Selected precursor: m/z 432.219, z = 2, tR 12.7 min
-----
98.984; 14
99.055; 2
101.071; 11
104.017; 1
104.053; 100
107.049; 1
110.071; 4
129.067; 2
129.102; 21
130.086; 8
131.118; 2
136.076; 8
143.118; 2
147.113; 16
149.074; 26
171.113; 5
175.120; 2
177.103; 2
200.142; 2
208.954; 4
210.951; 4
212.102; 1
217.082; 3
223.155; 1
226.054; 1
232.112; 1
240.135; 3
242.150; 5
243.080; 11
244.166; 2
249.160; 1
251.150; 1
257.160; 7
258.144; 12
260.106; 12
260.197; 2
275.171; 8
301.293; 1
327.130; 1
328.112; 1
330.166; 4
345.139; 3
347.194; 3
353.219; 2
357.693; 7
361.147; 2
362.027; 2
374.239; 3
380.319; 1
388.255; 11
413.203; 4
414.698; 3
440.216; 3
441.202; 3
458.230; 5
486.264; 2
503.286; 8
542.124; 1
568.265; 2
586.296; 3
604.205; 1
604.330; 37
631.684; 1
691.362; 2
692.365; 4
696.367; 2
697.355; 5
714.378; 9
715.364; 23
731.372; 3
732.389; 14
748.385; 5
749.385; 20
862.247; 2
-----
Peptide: MQTDLQK
Estimated probability: 0.99
Modifications: none | Elemental formula: C35H62N10O13S | Calculated mass: 862.4219 Da | Matched intensity: 65% | Cleavages seen: 6 of 6 | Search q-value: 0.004 | Protein match: Mitogen-activated protein kinase 13 (MAPK13, O15264) | Residues: 110-116 | Observed mass: 862.423 Da | Termini: one end was not made by the enzyme | Stretches of unproven order: none
Peak labels: 104.053 imm(M), 604.330 y_5, 715.364 y_6-NH3, 129.102 y_1-H2O, 147.113 y_1, 732.389 y_6, 260.106 b_2, 258.144 y_2-NH3, 388.255 y_3, 101.071 imm(Q), 243.080 b_2-NH3, 714.378 y_6-H2O, 275.171 y_2, 503.286 y_4, 130.086 y_1-NH3, 257.160 y_2-H2O, 357.693 y_6-H2O^2, 242.150 internal LQ, 330.166 internal TDL, 217.082 internal TD, 345.139 internal QTD, 232.112 a_2, 327.130 internal QTD-H2O

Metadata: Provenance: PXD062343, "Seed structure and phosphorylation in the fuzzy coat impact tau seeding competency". Sample from Homo sapiens. Sample conditions: treatment: SAPK4 (MAPK13) kinase. The peptides come from proteins digested with trypsin. Instrument and fragmentation method: Orbitrap Exploris 480, HCD.